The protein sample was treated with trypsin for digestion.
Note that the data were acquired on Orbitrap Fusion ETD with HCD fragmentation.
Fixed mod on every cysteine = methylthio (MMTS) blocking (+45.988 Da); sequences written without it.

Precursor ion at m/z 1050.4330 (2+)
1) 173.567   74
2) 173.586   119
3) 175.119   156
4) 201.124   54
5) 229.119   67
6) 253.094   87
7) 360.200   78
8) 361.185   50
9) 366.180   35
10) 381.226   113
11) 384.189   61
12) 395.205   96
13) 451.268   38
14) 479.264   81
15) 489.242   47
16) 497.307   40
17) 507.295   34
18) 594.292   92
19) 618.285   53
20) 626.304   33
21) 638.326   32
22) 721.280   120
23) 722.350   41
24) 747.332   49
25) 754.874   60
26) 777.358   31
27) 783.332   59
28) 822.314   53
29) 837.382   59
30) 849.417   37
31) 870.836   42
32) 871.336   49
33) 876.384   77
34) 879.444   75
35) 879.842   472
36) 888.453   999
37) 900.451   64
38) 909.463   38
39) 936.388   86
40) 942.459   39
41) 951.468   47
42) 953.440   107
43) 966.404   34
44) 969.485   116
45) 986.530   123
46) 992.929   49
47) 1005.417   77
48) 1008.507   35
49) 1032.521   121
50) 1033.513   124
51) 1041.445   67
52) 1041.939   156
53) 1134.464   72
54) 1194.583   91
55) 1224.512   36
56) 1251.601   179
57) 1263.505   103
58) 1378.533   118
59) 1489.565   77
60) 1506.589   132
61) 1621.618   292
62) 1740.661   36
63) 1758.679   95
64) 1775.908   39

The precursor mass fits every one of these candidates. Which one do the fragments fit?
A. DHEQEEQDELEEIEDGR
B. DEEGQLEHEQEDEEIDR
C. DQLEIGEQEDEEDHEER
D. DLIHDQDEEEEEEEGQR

D, sequence DLIHDQDEEEEEEEGQR.

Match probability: 99%
Annotation:
mz,ion
175.119,y(1)
201.124,a(2)
229.119,b(2)
253.094,internal HD
360.200,y(3)
366.180,internal IHD
451.268,a(4)
479.264,b(4)
489.242,y(4)
594.292,b(5)
618.285,y(5)
722.350,b(6)
747.332,y(6)
837.382,b(7)
870.836,b(14)++
871.336,y(14)-NH3++
876.384,y(7)
879.842,y(14)++
936.388,y(15)++
992.929,y(16)++
1005.417,y(8)
1041.445,parent-H2O++
1041.939,parent-NH3++
1134.464,y(9)
1224.512,b(10)
1263.505,y(10)
1378.533,y(11)
1489.565,y(12)-NH3
1506.589,y(12)
1621.618,y(13)
1740.661,b(14)
1758.679,y(14)